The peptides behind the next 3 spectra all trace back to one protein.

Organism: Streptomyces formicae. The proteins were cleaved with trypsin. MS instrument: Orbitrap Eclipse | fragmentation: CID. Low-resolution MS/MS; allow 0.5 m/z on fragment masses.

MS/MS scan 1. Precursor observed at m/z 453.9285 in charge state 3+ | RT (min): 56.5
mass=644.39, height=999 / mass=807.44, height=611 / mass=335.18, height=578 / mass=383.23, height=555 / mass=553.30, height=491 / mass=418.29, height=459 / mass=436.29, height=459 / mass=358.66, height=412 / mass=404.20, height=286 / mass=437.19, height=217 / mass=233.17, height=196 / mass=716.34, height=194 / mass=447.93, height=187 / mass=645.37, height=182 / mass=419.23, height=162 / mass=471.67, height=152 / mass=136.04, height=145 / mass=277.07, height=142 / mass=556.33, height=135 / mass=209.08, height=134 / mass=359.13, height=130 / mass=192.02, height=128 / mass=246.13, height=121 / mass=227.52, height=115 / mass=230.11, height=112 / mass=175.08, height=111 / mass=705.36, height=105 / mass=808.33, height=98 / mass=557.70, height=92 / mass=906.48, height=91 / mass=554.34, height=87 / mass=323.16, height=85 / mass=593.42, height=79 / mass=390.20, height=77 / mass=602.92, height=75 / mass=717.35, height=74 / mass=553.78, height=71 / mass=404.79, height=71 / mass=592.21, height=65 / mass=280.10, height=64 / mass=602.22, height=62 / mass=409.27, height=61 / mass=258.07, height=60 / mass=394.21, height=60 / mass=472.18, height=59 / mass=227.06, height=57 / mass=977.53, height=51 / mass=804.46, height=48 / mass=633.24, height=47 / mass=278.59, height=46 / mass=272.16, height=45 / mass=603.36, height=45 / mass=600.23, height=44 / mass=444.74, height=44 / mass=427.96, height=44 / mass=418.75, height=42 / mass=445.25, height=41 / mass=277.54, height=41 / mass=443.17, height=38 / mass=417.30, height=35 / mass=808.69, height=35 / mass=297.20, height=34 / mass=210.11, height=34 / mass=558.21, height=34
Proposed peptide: (+304.21)-LPEYVAHAR, probability 99%
Matched peaks: 175.08 [y1], 246.13 [y2], 383.23 [y3], 192.02 [y3(2+)], 227.52 [y4(2+)], 553.30 [y5], 277.07 [y5(2+)], 716.34 [y6], 358.66 [y6(2+)], 471.67 [y8(2+)], 418.29 [b1], 644.39 [b3], 807.44 [b4], 404.20 [b4(2+)], 906.48 [b5], 977.53 [b6], 557.70 [b7(2+)], 593.42 [b8(2+)], 444.74 [b5-H2O(2+)], 390.20 [a1], 447.93 [parent-H2O(3+)], 136.04 [imm Y], 645.37 [b3+i], 717.35 [y6+i], 808.33 [b4+i]

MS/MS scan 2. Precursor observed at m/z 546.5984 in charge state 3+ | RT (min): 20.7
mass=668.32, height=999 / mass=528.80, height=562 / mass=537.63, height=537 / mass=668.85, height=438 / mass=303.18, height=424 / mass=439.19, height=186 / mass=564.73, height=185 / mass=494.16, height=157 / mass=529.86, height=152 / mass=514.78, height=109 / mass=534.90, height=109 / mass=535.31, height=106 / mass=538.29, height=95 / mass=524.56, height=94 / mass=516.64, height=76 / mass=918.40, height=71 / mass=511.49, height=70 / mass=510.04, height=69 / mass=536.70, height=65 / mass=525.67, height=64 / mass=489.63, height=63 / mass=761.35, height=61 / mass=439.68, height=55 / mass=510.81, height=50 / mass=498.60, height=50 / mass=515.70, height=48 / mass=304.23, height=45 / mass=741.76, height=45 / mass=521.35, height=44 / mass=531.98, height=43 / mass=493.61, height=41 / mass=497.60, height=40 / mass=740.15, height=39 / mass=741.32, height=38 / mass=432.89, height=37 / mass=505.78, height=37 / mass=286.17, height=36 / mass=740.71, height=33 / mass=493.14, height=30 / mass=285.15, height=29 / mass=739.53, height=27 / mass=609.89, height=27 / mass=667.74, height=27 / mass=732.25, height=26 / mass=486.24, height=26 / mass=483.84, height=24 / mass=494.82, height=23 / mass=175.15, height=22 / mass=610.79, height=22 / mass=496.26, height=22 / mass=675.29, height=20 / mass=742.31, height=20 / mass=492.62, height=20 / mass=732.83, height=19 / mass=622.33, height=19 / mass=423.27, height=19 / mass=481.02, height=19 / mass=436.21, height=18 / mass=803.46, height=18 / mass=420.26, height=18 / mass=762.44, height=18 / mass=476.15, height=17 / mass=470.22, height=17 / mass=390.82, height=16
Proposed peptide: (+304.21)-DRGEDQSQDQR, probability 99%
Matched peaks: 175.15 [y1], 303.18 [y2], 761.35 [y6], 609.89 [y10(2+)], 668.32 [b9(2+)], 285.15 [y2-H2O], 286.17 [y2-NH3], 537.63 [b7-H2O(2+)], 439.19 [b5(2+) or y7(2+)], 494.16 [y8-H2O(2+) or b6-H2O(2+)]

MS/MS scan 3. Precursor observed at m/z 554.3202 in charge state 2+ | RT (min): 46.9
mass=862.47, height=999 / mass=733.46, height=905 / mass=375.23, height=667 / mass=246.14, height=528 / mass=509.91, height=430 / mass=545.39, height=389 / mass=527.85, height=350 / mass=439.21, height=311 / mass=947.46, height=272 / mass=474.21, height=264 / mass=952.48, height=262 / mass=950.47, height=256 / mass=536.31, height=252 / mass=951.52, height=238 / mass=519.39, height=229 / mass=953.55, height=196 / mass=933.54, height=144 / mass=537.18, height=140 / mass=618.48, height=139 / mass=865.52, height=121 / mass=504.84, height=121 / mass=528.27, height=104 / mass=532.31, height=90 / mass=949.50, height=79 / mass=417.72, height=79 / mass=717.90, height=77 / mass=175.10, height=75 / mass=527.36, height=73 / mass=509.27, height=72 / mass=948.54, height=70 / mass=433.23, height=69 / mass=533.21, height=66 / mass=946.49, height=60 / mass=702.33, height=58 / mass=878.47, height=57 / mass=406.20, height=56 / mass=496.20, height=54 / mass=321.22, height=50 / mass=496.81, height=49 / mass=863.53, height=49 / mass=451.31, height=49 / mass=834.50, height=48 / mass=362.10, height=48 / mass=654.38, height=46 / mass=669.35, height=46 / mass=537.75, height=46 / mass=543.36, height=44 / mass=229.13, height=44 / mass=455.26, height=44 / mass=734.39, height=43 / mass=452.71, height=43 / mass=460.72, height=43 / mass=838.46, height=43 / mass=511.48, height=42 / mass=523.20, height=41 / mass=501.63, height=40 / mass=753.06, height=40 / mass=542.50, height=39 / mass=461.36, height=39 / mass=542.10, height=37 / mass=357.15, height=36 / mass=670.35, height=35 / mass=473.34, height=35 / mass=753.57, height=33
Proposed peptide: (+304.21)-TLVDEAR, probability 99%
Matched peaks: 175.10 [y1], 246.14 [y2], 375.23 [y3], 702.33 [y6], 406.20 [b1], 519.39 [b2], 618.48 [b3], 733.46 [b4], 862.47 [b5], 933.54 [b6], 229.13 [y2-NH3], 357.15 [y3-H2O], 834.50 [a5], 545.39 [parent-H2O(2+)], 734.39 [b4+i], 863.53 [b5+i]

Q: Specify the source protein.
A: L-allo-threonine aldolase (KY5_4475c, A0A291QDF4).

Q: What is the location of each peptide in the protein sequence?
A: DRGEDQSQDQR (17-27), TLVDEAR (252-258), LPEYVAHAR (289-297).

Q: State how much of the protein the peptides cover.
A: 27 of the 397 residues, or 7%.